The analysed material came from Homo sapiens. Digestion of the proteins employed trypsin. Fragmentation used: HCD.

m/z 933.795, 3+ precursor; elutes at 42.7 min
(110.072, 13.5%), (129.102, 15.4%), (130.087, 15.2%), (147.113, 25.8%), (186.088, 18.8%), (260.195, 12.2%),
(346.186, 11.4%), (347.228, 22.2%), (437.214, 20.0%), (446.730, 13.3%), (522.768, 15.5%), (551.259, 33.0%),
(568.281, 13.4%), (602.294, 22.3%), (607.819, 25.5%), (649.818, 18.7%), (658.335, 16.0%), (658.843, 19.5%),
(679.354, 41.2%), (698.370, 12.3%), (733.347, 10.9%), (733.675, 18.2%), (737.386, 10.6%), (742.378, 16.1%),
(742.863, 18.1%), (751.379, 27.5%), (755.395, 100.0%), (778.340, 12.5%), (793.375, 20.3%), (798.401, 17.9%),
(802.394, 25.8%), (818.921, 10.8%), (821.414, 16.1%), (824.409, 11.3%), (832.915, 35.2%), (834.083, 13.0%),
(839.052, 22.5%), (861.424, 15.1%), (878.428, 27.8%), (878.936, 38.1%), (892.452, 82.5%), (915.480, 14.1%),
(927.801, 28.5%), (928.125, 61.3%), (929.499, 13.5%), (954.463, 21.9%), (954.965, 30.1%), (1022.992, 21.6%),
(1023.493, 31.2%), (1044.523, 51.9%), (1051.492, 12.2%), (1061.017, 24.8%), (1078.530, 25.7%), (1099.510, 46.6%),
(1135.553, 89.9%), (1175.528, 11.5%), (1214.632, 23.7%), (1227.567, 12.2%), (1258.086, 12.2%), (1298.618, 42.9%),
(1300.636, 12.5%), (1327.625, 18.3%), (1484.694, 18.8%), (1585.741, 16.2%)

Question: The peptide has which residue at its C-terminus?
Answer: K, that is, lysine.

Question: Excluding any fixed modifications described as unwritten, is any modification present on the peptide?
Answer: Negative.

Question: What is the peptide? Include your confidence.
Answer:
- LGEHNKHLDGITWYGWHGSTYSLK (prob. 0.99)

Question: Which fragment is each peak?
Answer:
110.072: imm. H
129.102: y1-H2O
130.087: y1-NH3
147.113: y1
260.195: y2
347.228: y3
437.214: b4
446.730: y8^2
522.768: b9^2
551.259: b5
568.281: y10^2
607.819: b11^2
649.818: y11^2
658.335: b12^2
658.843: b12^2 isotope
679.354: b6
698.370: y6
737.386: y7-H2O
742.378: b13-H2O^2
751.379: b13^2
755.395: y7
793.375: y13^2
798.401: b7-H2O
824.409: b14-NH3^2
832.915: b14^2
834.083: y21^3
861.424: b15^2
878.428: y15^2
878.936: y15^2 isotope
892.452: y8
927.801: prec-H2O^3
928.125: prec-NH3^3
929.499: b8
954.463: b16^2
954.965: b16^2 isotope
1022.992: b17^2
1023.493: b17^2 isotope
1044.523: b9
1051.492: b18^2
1061.017: y18^2
1078.530: y9
1135.553: y10
1214.632: b11
1298.618: y11
1484.694: y12
1585.741: y13